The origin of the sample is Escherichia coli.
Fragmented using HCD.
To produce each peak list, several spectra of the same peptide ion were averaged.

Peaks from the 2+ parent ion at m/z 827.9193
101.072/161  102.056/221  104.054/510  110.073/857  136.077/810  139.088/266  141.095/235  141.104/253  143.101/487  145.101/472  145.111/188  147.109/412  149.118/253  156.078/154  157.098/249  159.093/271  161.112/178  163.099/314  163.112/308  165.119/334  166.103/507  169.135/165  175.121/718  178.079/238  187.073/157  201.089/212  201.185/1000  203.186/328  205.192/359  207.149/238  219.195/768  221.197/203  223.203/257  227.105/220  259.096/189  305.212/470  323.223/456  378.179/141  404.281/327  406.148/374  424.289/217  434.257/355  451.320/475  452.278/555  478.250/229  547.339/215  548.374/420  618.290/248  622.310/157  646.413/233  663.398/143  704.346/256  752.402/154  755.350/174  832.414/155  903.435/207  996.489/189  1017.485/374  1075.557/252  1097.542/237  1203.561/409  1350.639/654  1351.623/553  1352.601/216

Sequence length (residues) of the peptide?
12 amino acid residues.

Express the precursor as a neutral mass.
That works out to 1653.824 Da: (m/z − 1.00728) × 2.

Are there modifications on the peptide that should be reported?
Yes. On the peptide: an iTRAQ 8-plex tag on the N-terminus.

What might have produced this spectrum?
{"[+304.2054]-FWNAGAPEMATR": "99%"}

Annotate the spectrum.
175.121 = y1, 478.250 = y4, 704.346 = y6, 832.414 = y8, 903.435 = y9, 1017.485 = y10, 1203.561 = y11, 452.278 = b1, 752.402 = b3, 424.289 = a1, 102.056 = imm. E, 104.054 = imm. M, 159.093 = imm. W, 305.212 = cleaved tag

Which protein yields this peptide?
Acetyl esterase (aes, P23872), residues 50 to 61.

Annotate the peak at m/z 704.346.
Assignment for m/z 704.346: y6, i.e. the last 6 residues (PEMATR), charge 1+.